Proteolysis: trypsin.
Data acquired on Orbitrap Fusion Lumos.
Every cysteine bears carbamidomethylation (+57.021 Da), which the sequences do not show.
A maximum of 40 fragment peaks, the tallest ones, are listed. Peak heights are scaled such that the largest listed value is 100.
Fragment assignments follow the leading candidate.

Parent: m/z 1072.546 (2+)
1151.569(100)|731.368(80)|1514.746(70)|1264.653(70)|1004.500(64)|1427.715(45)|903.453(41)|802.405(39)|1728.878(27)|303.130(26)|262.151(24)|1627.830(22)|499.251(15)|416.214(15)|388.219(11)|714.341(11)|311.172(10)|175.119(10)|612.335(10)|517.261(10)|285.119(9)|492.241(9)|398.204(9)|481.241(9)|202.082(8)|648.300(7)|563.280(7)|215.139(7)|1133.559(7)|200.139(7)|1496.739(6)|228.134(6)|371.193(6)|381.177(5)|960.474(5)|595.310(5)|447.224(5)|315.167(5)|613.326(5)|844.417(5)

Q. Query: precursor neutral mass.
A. Result 2143.077 Da; calc: (m/z − 1.00728) × 2.

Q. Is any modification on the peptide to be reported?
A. No, none to report.

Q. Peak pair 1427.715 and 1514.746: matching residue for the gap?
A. The two peaks differ by 87.031; this matches serine (S), residue mass 87.032.

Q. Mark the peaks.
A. [(175.119, "y1 +R"), (262.151, "y2 +S"), (492.241, "y4 +TE"), (563.280, "y5 +A"), (731.368, "y7 +PA"), (802.405, "y8 +A"), (903.453, "y9 +T"), (1004.500, "y10 +T"), (1151.569, "y11 +F"), (1264.653, "y12 +L"), (1427.715, "y13 +Y"), (1514.746, "y14 +S"), (1627.830, "y15 +L"), (1728.878, "y16 +T"), (303.130, "b3 +TSN"), (416.214, "b4 +I"), (517.261, "b5 +T"), (714.341, "y7-NH3"), (1133.559, "y11-H2O"), (1496.739, "y14-H2O"), (285.119, "b3-H2O"), (398.204, "b4-H2O"), (499.251, "b5-H2O"), (612.335, "b6-H2O"), (388.219, "a4"), (200.139, "int(NI-CO)"), (202.082, "int(SN)"), (215.139, "int(IT)"), (228.134, "int(NI)"), (311.172, "int(APAA)"), (315.167, "int(SNI)"), (371.193, "int(TTAP)")]

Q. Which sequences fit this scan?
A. TSNITLSYLFTTAPAATESR
Reliability: 0.99
Other contenders: none in contention

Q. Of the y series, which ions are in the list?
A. y1, y2, y4, y5, y7, y8, y9, y10, y11, y12, y13, y14, y15 and y16.

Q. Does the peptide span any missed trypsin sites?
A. None present.

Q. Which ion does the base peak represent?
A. That's y11 at m/z 1151.569, in other words the last 11 residues (FTTAPAATESR), charge 1+.